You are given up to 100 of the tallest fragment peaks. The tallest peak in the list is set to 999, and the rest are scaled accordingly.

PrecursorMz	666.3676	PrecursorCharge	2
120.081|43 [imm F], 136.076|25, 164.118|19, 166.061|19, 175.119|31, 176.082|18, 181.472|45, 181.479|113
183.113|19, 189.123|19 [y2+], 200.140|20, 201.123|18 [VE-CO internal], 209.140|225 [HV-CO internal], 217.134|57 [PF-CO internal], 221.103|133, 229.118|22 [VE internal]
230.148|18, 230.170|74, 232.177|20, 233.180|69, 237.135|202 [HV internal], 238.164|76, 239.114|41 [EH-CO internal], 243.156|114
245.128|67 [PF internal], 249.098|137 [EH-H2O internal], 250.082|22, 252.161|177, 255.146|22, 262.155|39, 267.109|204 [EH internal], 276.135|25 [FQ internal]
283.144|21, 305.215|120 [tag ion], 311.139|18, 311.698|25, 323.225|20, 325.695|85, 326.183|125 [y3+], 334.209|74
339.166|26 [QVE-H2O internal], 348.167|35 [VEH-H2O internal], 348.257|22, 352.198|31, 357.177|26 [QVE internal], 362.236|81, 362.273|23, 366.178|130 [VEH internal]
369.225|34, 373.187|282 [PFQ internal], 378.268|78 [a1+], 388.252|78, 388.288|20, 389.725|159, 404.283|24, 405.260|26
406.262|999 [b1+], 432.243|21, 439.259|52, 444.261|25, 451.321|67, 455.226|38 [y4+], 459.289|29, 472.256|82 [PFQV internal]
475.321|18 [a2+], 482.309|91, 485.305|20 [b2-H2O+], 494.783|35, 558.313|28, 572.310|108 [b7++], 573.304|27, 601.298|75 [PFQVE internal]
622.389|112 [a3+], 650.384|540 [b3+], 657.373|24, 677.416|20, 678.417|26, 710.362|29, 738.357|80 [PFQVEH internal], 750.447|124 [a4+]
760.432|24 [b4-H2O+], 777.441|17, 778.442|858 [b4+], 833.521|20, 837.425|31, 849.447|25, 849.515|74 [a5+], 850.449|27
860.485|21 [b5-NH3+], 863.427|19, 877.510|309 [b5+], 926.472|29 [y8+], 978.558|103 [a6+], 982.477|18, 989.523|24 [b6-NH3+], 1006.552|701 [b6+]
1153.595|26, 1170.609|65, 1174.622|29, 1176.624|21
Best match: [+304.2071]-TPFQVEHVA [99%]
Elemental formula: C55[13C]7H95N13[15N]2O17
Error: +0.0 ppm
Intensity explained: 71%
Protein match: m7GpppX diphosphatase (Dcps, Q9DAR7)
Protein positions: 86-94
Observed mass: 1330.721 Da
Termini: one end was not made by the enzyme
Stretches of unproven order: P2-F3, V8-A9

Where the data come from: Species listed for the study: Homo sapiens and Mus musculus. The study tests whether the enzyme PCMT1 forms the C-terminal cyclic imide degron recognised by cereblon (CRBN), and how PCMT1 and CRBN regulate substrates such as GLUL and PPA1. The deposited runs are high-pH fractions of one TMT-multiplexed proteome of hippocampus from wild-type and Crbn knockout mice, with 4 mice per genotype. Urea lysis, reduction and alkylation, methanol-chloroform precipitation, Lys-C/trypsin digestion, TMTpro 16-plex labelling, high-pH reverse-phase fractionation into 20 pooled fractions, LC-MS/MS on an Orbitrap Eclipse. Sample details: run type: fraction series; material: hippocampus; tmt channels: wild type and Crbn knockout mice (4 each); fraction: 7. Digestion was done with trypsin. MS/MS on Orbitrap Eclipse, fragmentation by HCD.